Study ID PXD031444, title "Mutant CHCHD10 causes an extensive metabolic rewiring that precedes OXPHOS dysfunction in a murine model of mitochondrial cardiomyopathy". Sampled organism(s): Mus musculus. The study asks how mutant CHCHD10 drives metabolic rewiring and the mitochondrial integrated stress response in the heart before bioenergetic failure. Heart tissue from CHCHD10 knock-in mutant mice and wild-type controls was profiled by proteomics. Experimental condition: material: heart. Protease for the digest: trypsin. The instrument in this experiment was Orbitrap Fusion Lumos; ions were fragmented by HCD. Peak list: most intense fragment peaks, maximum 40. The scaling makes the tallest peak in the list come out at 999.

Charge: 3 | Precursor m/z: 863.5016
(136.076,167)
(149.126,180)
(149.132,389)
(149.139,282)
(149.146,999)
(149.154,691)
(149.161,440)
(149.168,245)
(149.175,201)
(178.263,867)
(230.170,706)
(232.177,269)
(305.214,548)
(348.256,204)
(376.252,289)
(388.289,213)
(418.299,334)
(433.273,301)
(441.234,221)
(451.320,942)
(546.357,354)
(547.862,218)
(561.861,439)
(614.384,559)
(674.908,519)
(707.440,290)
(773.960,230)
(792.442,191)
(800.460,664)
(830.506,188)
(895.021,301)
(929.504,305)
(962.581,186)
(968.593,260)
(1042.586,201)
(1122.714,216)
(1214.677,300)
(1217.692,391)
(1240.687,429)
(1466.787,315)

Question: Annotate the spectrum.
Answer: y1 at 451.320 | y2 at 614.384 | y3 at 800.460 | y4 at 929.504 | y5 at 1042.586 | y7 at 1240.687 | y9 at 1466.787 | b1 at 376.252 | b2 at 433.273 | b3 at 546.357 | b6 at 1122.714 | b6++ at 561.861 | b8++ at 674.908 | b10++ at 773.960 | b11++ at 830.506 | b12++ at 895.021 | a1 at 348.256 | EPTI internal at 441.234 | Imm-Y at 136.076 | intact tag at 305.214

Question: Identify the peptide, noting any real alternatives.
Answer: [TMTpro]-AGISGK[TMTpro]PEPTIEWYK[TMTpro]
Probability correct: 0.99